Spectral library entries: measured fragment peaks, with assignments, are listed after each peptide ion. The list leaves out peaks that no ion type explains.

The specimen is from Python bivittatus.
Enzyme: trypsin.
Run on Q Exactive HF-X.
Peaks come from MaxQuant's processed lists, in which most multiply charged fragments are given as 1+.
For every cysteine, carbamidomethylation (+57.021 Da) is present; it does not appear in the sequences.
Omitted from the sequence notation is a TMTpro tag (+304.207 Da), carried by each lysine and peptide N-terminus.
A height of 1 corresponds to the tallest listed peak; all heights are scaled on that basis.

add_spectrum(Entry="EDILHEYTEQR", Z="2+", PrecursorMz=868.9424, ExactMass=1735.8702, x=[110.072,112.087,158.092,175.119,286.151,303.178,305.215,406.262,432.221,434.257,533.269,549.284,634.373,662.368,696.332,747.458,775.453,825.375,859.936,884.516,912.511,945.407,962.433,1013.557,1041.554,1075.518,1171.575,1176.622,1188.602,1204.617,1287.653,1303.628,1416.699,1434.708,1562.766,1736.876], height=[0.05,0.01,0.01,0.09,0.02,0.17,0.05,0.08,0.01,0.06,0.02,0.19,0.01,0.09,0.11,0.01,0.11,0.05,0.02,0.02,0.08,0.02,0.10,0.02,0.10,0.07,0.01,0.01,0.20,0.04,0.03,0.07,0.02,0.04,0.01,1.00], annotation=["Imm-H","Imm-R-NH3","y1-NH3+","y1+","y2-NH3+","y2+","intact tag","a1+","y3+","b1+","y4+","b2+","a3+","b3+","y5+","a4+","b4+","y6+","precursor-H2O++","a5+","b5+","y7-NH3+","y7+","a6+","b6+","y8+","y9-NH3+","a7+","y9+","b7+","b8-H2O+","y10+","b9-H2O+","b9+","b10+","precursor+"])
Confidence: confident, 99%

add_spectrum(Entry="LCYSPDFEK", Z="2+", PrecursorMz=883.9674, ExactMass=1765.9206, x=[120.081,136.076,305.215,390.304,411.134,418.299,451.320,489.197,550.334,562.352,578.329,580.363,727.431,741.393,800.429,810.412,828.425,842.454,921.498,939.511,1026.544,1040.504,1159.574,1187.572,1189.606,1316.613,1332.600,1349.636,1766.920], height=[0.04,0.10,0.38,0.19,0.02,0.56,0.50,0.03,0.06,0.02,0.27,0.13,0.38,0.25,0.10,0.05,0.41,0.05,0.03,0.58,0.23,0.29,0.04,0.07,0.10,0.11,0.02,0.16,1.00], annotation=["Imm-F","Imm-Y","intact tag","a1+","int CYS","b1+","y1+","int PDFE","a2+","y2-H2O+","b2+","y2+","y3+","b3+","a4+","b4-H2O+","b4+","y4+","y5-H2O+","y5+","y6+","b6+","a7+","b7+","y7+","b8+","y8-NH3+","y8+","precursor+"])
Confidence: confident, 99%

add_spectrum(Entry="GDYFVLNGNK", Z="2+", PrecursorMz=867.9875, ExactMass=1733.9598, x=[136.076,305.214,311.139,362.236,451.320,477.263,565.363,612.331,622.384,640.326,719.401,736.427,759.400,787.395,832.485,849.512,858.467,886.463,931.553,948.580,971.555,999.547,1085.594,1095.647,1113.590,1170.610,1241.686,1256.657,1258.712,1267.628,1284.656,1373.743,1734.967], height=[0.01,0.19,0.01,0.06,0.25,0.36,0.07,0.05,0.25,0.19,0.07,0.30,0.13,0.43,0.04,0.30,0.07,0.47,0.02,0.13,0.03,0.23,0.02,0.07,0.16,0.05,0.03,0.01,0.10,0.02,0.05,0.02,1.00], annotation=["Imm-Y","intact tag","int YF","b1+","y1+","b2+","y2+","a3+","y3+","b3+","y4-NH3+","y4+","a4+","b4+","y5-NH3+","y5+","a5+","b5+","y6-NH3+","y6+","a6+","b6+","a7+","y7+","b7+","b8+","y8-NH3+","a9+","y8+","b9-NH3+","b9+","y9+","precursor+"])
Confidence: confident, 99%